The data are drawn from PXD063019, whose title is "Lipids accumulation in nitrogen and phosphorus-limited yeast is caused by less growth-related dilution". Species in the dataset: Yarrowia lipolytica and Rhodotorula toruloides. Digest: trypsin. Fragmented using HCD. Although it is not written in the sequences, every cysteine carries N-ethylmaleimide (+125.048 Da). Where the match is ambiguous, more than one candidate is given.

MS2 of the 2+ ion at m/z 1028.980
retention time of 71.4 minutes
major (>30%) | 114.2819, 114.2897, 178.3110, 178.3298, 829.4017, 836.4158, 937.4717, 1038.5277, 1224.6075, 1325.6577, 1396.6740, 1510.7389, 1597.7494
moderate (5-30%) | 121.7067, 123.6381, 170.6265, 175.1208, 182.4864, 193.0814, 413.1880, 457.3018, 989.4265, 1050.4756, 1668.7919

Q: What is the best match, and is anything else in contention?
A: SDSVASNATWTTGAADSIFR
P(correct): 0.99

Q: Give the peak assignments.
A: y1 at 175.1208 | y8 at 836.4158 | y9 at 937.4717 | y10 at 1038.5277 | y11 at 1224.6075 | y12 at 1325.6577 | y13 at 1396.6740 | y14 at 1510.7389 | y15 at 1597.7494 | y16 at 1668.7919

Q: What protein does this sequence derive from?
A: non-specific serine/threonine protein kinase (Rt10032_c03g1670, A0A511KB97, Rhodotorula toruloides), residues 791 to 810; the same sequence is also encoded elsewhere (other genes: 3).

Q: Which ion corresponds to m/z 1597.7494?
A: That's y15 at m/z 1597.7494, in other words the last 15 residues (SNATWTTGAADSIFR), charge 1+.

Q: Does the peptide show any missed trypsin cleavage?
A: The peptide contains none.